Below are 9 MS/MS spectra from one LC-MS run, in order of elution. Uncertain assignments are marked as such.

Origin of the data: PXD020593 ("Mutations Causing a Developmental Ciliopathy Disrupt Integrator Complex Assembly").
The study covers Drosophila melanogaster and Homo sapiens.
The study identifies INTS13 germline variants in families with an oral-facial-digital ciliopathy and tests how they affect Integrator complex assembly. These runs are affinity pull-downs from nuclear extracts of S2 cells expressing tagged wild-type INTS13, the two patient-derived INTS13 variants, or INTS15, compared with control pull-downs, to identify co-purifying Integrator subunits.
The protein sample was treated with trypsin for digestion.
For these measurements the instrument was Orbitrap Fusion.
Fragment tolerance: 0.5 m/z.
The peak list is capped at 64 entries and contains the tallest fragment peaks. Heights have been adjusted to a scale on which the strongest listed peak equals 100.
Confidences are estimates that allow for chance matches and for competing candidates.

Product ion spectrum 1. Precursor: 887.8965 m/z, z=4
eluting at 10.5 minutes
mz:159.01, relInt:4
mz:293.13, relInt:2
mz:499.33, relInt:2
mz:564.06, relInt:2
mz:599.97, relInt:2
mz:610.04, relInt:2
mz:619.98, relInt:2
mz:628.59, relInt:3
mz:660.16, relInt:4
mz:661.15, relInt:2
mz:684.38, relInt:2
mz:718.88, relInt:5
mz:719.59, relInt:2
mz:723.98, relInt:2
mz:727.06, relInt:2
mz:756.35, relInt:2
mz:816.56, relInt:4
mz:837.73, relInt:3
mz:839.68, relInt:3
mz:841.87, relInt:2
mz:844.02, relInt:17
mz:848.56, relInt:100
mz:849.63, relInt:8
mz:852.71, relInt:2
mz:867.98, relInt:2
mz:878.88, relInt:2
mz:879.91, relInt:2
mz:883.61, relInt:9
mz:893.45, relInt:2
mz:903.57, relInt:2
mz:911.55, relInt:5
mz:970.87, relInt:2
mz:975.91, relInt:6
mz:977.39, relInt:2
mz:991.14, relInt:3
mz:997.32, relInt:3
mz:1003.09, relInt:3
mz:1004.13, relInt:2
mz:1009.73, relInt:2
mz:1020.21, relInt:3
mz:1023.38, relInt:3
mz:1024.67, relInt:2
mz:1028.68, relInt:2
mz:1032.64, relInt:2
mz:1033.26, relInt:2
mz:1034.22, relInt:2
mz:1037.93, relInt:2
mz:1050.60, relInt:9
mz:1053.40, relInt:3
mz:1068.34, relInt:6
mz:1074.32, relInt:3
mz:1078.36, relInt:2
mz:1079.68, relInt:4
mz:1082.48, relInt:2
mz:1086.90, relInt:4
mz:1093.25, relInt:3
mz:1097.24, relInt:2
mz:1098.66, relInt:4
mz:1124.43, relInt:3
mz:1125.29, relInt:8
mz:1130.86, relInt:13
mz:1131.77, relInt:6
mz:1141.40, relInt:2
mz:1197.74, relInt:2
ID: GTPGSGSSQSNGHNSGAN[Deamidated]GSTGSSVHLAGAGAHPSNTNK at M+1 (40%); GTPGSGSSQSN[Deamidated]GHNSGANGSTGSSVHLAGAGAHPSNTNK at M+1 (20%); GTPGSGSSQSNGHNSGANGSTGSSVHLAGAGAHPSNTN[Deamidated]K at M+1 (10%); GTPGSGSSQSNGHNSGANGSTGSSVHLAGAGAHPSN[Deamidated]TNK at M+1 (10%)
Fragment assignments, assuming the first: 159.01 = b_2, 660.16 = y_6, 661.15 = y_6 isotope, 844.02 = y_18-H2O++, 1050.60 = y_34+++, 1053.40 = y_11, 1068.34 = y_23++, 1124.43 = y_12, 1130.86 = y_37+++, 1197.74 = y_26++

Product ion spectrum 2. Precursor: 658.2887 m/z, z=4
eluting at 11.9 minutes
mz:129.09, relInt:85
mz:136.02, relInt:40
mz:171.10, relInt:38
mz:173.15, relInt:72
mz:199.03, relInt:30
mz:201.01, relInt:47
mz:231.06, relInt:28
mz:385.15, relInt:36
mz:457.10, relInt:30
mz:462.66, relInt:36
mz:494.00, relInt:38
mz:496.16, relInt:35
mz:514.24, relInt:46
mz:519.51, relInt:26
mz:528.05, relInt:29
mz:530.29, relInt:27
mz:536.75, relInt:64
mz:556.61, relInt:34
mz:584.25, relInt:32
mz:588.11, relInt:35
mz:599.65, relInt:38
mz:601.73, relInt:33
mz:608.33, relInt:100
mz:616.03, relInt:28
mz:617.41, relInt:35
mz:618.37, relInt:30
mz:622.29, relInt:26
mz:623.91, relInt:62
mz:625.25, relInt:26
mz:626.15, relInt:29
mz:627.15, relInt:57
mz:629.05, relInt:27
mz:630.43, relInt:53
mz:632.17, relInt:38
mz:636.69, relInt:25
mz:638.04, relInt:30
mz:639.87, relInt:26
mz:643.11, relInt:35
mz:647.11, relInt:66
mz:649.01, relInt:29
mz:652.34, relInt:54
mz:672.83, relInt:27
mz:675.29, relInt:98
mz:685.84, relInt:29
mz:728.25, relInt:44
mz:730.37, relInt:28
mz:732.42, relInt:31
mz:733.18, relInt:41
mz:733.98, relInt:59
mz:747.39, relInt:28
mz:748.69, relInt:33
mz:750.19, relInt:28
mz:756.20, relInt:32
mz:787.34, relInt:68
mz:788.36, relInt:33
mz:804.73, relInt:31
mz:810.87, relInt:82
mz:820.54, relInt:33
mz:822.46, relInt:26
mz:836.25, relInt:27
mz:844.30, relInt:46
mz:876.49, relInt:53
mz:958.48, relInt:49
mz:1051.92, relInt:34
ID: AEPTEEGNN[Deamidated]NNDEKETETIETHK (45%); AEPTEEGN[Deamidated]NNNDEKETETIETHK (40%); AEPTEEGNNN[Deamidated]NDEKETETIETHK (10%)
The peaks do not settle the modification site.
Fragment assignments, assuming the first: 129.09 = y_1-H2O, 173.15 = a_2, 201.01 = b_2, 385.15 = y_3, 514.24 = y_4, 528.05 = b_5, 601.73 = y_15+++, 627.15 = y_5, 639.87 = y_16+++, 672.83 = y_11++, 728.25 = y_6, 730.37 = y_12++, 787.34 = y_13++, 810.87 = y_21+++, 844.30 = y_14++, 958.48 = y_8, 1051.92 = y_18++

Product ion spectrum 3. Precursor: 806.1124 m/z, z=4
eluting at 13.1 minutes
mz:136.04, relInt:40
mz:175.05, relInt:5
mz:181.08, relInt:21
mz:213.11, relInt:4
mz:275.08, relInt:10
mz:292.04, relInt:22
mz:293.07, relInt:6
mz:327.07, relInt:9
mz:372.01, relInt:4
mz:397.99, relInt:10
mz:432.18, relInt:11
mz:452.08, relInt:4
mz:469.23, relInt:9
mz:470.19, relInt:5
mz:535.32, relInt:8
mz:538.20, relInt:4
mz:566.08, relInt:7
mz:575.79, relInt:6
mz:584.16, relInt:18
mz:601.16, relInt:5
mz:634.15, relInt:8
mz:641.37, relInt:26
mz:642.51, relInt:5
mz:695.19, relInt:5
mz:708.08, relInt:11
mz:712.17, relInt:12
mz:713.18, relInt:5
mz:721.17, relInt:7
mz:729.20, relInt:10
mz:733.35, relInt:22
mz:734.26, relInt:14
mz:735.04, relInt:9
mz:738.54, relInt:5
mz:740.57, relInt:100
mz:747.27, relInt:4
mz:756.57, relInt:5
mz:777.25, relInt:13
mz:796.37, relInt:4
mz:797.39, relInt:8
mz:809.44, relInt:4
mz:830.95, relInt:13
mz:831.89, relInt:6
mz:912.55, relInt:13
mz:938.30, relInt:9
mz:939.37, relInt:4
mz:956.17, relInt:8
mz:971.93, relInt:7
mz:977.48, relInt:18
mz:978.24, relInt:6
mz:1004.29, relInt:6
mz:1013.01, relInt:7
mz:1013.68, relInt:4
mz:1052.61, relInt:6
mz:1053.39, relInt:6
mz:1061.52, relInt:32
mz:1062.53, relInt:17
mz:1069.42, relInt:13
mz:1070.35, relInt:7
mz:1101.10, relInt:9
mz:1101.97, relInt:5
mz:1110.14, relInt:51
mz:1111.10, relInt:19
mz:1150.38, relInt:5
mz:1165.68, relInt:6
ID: YQPDNAADQPPNSYGQGHPN[Deamidated]GQHISDKER (95%)
Fragment assignments: 136.04 = imm Y, 175.05 = y_1, 275.08 = b_2-NH3, 292.04 = b_2, 372.01 = b_3-NH3, 432.18 = y_3, 601.16 = b_5-NH3, 634.15 = y_5, 641.37 = y_11++, 708.08 = y_19+++, 740.57 = y_20+++, 747.27 = y_6, 830.95 = y_15++, 912.55 = y_16++, 956.17 = y_17++, 977.48 = y_27+++, 1013.01 = y_18++, 1061.52 = y_19++, 1069.42 = y_9, 1070.35 = y_9 isotope, 1101.10 = y_20-H2O++, 1110.14 = y_20++

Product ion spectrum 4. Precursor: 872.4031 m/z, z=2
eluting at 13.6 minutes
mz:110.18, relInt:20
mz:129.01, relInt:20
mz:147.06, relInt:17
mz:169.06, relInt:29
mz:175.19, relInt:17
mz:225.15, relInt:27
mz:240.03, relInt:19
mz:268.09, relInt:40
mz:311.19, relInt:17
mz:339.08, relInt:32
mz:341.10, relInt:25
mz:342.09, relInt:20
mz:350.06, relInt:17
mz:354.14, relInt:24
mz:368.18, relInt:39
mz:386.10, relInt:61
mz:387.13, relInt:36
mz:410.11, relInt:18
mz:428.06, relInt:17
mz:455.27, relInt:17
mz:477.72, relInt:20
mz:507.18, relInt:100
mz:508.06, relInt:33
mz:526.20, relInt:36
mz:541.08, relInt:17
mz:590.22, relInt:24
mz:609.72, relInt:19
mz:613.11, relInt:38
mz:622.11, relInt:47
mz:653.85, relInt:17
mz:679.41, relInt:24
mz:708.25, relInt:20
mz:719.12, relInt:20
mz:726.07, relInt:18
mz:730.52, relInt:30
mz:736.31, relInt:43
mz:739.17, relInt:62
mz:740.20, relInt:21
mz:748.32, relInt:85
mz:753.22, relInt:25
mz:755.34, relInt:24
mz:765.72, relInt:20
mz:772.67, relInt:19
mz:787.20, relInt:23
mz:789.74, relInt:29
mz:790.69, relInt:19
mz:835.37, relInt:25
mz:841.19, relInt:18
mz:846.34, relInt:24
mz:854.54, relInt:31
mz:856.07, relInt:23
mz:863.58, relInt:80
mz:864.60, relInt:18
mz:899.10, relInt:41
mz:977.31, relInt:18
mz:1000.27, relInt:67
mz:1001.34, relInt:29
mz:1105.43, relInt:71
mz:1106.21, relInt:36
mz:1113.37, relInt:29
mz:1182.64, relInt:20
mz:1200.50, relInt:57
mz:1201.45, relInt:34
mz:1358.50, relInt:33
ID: FTHSASLTYNN[Deamidated]GSTSR (98%)
Fragment assignments: 110.18 = imm H, 175.19 = y_1, 368.18 = b_3-H2O, 386.10 = b_3, 455.27 = b_4-H2O, 507.18 = y_5, 508.06 = y_5 isotope, 526.20 = b_5-H2O, 613.11 = b_6-H2O, 622.11 = y_6, 719.12 = y_7-NH3, 726.07 = b_7-H2O, 736.31 = y_7, 748.32 = y_14++, 863.58 = parent-H2O++, 899.10 = y_8, 1000.27 = y_9, 1001.34 = y_9 isotope, 1113.37 = y_10, 1200.50 = y_11, 1201.45 = y_11 isotope, 1358.50 = y_13

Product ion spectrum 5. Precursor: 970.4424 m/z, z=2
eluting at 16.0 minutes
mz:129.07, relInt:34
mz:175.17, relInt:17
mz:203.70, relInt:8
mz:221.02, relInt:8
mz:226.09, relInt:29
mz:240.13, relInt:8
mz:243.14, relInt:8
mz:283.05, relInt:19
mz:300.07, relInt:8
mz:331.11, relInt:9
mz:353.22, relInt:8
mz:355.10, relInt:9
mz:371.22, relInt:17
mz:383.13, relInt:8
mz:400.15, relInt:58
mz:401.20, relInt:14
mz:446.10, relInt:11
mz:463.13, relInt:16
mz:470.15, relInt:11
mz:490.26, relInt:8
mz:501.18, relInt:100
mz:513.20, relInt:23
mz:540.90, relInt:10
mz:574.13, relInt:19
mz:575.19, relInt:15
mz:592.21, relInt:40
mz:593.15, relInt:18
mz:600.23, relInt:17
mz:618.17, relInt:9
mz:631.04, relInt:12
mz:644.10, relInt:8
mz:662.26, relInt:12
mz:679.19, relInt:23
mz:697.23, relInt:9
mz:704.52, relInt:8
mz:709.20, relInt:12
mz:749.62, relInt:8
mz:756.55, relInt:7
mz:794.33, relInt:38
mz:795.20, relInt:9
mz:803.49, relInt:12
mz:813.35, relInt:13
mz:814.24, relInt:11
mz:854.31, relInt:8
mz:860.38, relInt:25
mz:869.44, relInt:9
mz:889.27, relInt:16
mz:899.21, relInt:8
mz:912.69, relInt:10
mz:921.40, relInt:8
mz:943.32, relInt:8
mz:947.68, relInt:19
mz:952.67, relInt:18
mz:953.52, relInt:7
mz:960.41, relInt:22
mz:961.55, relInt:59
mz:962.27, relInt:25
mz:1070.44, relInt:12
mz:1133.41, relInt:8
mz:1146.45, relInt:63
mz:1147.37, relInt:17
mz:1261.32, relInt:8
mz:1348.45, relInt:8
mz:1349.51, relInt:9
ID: YGNKESN[Deamidated]GEFGNELPQR (98%)
Fragment assignments: 175.17 = y_1, 221.02 = b_2, 383.13 = y_3-NH3, 400.15 = y_3, 401.20 = y_3 isotope, 446.10 = b_4-NH3, 463.13 = b_4, 513.20 = y_4, 574.13 = b_5-H2O, 592.21 = b_5, 593.15 = b_5 isotope, 662.26 = b_6-NH3, 679.19 = b_6, 794.33 = b_7, 795.20 = b_7 isotope, 803.49 = y_14++, 813.35 = y_7, 860.38 = y_15++, 943.32 = y_8-NH3, 960.41 = y_8, 961.55 = parent-H2O++, 962.27 = b_9-H2O, 1146.45 = y_10, 1147.37 = y_10 isotope, 1348.45 = y_12

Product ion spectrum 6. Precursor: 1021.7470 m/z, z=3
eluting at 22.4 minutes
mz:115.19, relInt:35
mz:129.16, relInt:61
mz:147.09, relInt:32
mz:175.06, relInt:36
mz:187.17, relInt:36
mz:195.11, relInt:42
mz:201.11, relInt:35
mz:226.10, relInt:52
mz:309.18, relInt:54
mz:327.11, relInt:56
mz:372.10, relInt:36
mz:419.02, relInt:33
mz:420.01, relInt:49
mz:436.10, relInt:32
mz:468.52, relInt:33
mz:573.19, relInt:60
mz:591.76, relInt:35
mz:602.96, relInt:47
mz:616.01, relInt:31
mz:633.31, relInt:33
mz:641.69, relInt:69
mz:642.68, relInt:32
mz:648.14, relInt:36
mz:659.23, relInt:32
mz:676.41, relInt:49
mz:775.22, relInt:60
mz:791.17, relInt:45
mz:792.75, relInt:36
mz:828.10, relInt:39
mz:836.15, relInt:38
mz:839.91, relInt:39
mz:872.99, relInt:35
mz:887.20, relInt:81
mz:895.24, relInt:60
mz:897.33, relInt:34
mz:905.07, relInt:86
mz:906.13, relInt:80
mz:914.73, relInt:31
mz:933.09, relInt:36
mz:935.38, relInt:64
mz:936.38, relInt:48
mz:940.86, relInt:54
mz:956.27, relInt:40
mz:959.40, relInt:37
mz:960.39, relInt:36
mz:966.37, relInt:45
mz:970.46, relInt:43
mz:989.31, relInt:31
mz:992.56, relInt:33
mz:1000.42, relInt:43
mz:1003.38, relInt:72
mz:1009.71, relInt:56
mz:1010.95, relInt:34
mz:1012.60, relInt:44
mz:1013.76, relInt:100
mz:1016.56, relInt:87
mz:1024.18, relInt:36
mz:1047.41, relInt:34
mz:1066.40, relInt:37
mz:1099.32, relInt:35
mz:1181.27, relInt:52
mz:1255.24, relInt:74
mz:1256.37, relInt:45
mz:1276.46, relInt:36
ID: C[Pyro-carbamidomethyl]YIC[Carbamidomethyl]DDRC[Carbamidomethyl]EPQTSLTDMC[Carbamidomethyl]TTHTSTK (70%)
Fragment assignments: 147.09 = y_1, 420.01 = b_3, 436.10 = y_4, 573.19 = y_5, 775.22 = y_7, 791.17 = b_12++, 792.75 = y_14++, 905.07 = y_16++, 935.38 = y_8, 936.38 = y_8 isotope, 1066.40 = y_9, 1181.27 = y_10, 1255.24 = b_9, 1256.37 = b_9 isotope

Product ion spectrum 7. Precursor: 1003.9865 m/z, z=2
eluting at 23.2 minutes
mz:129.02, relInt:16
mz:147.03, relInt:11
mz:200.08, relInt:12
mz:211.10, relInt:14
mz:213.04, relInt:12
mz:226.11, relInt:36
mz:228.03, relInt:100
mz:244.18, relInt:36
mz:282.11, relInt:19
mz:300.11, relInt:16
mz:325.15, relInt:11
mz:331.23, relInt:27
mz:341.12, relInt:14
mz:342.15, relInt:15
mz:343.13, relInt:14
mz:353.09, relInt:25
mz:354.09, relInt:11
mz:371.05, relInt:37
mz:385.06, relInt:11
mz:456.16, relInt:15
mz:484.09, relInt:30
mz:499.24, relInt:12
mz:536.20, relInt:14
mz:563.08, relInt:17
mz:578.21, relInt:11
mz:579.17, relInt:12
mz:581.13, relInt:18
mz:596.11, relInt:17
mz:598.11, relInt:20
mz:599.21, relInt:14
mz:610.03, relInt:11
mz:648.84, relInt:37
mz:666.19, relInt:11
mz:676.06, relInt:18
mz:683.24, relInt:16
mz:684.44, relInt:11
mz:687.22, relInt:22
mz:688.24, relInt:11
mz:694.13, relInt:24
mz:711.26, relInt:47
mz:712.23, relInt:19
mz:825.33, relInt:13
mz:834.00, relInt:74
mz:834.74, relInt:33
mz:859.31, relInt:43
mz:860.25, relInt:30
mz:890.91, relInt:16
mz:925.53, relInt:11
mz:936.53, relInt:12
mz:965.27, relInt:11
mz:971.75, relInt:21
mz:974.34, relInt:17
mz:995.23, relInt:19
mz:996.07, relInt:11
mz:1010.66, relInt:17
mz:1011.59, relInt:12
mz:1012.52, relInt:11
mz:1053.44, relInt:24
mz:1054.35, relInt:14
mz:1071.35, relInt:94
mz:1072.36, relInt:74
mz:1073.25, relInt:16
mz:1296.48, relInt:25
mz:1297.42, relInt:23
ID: LNLPDSAPQPN[Deamidated]GDNELSPK (85%); LNLPDSAPQPNGDN[Deamidated]ELSPK (10%)
The peaks do not settle the modification site.
Fragment assignments, assuming the first: 129.02 = y_1-H2O, 147.03 = y_1, 200.08 = a_2, 211.10 = b_2-NH3, 226.11 = y_2-H2O, 228.03 = b_2, 244.18 = y_2, 331.23 = y_3, 341.12 = b_3, 536.20 = b_5-NH3, 648.84 = y_12++, 683.24 = a_7, 687.22 = y_6, 688.24 = y_6 isotope, 711.26 = b_7, 712.23 = b_7 isotope, 834.00 = y_16++, 859.31 = y_8, 860.25 = y_8 isotope, 974.34 = y_9, 1071.35 = y_10, 1072.36 = y_10 isotope, 1296.48 = y_12, 1297.42 = y_12 isotope

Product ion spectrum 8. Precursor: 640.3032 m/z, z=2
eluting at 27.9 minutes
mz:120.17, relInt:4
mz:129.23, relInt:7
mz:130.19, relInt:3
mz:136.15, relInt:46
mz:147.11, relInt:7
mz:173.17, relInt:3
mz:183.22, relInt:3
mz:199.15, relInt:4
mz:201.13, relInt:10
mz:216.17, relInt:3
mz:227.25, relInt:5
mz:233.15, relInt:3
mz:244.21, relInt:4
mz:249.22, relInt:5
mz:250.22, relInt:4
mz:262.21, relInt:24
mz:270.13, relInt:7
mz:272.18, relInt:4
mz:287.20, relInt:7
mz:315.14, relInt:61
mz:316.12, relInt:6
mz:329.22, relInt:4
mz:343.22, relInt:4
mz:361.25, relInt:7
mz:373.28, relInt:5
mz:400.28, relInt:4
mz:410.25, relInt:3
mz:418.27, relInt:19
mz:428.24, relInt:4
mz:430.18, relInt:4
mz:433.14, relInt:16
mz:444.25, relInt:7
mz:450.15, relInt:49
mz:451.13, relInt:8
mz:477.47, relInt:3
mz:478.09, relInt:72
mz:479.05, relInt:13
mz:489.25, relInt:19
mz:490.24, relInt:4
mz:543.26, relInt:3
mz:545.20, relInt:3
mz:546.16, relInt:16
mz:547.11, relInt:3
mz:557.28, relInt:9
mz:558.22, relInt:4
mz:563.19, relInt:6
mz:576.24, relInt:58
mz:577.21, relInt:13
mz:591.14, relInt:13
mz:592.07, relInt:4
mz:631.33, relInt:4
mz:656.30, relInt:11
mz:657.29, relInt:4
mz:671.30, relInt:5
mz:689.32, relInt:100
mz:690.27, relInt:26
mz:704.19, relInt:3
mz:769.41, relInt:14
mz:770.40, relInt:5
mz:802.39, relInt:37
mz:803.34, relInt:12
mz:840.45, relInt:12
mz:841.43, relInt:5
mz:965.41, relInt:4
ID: C[Pyro-carbamidomethyl]GNYILSAGVDK (75%)
Fragment assignments: 136.15 = imm Y, 147.11 = y_1, 201.13 = b_2, 262.21 = y_2, 287.20 = a_3, 315.14 = b_3, 343.22 = y_3-H2O, 361.25 = y_3, 400.28 = y_4-H2O, 418.27 = y_4, 450.15 = a_4, 478.09 = b_4, 479.05 = b_4 isotope, 489.25 = y_5, 490.24 = y_5 isotope, 563.19 = a_5, 576.24 = y_6, 577.21 = y_6 isotope, 591.14 = b_5, 592.07 = b_5 isotope, 631.33 = parent-H2O++, 671.30 = y_7-H2O, 689.32 = y_7, 690.27 = y_7 isotope, 704.19 = b_6, 802.39 = y_8, 803.34 = y_8 isotope, 965.41 = y_9

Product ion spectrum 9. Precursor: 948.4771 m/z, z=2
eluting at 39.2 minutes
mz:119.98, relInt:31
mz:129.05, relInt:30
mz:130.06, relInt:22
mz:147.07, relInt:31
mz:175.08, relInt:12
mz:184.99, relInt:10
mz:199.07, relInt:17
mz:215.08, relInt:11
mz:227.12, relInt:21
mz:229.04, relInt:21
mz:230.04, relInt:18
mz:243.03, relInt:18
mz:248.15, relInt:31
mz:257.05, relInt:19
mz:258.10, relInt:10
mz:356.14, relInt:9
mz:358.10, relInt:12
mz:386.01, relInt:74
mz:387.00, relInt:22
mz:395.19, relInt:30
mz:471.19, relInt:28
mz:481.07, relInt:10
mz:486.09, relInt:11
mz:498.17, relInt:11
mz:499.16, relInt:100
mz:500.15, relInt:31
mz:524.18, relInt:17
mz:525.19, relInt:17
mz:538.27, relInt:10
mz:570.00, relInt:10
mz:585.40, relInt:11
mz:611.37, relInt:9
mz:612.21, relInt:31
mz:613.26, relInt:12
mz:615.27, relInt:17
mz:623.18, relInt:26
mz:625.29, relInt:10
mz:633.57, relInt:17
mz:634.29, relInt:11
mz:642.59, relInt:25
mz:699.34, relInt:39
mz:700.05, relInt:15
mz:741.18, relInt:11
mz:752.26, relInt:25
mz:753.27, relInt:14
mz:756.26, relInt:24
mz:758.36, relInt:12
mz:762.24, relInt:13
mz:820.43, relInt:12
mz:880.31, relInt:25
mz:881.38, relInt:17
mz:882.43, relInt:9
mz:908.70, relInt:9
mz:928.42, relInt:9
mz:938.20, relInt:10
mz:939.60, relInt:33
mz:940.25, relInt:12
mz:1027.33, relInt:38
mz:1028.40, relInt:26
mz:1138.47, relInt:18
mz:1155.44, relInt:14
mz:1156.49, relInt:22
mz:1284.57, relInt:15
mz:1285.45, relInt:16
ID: C[Pyro-carbamidomethyl]LEILEQFKEVEFTK (75%)
Fragment assignments: 119.98 = imm F, 129.05 = y_1-H2O, 147.07 = y_1, 229.04 = a_2, 248.15 = y_2, 257.05 = b_2, 358.10 = a_3, 386.01 = b_3, 387.00 = b_3 isotope, 395.19 = y_3, 471.19 = a_4, 481.07 = b_4-H2O, 499.16 = b_4, 500.15 = b_4 isotope, 524.18 = y_4, 612.21 = b_5, 613.26 = b_5 isotope, 623.18 = y_5, 699.34 = y_11++, 741.18 = b_6, 752.26 = y_6, 753.27 = y_6 isotope, 820.43 = y_13++, 880.31 = y_7, 881.38 = y_7 isotope, 939.60 = parent-H2O++, 1027.33 = y_8, 1028.40 = y_8 isotope, 1138.47 = y_9-NH3, 1155.44 = y_9, 1284.57 = y_10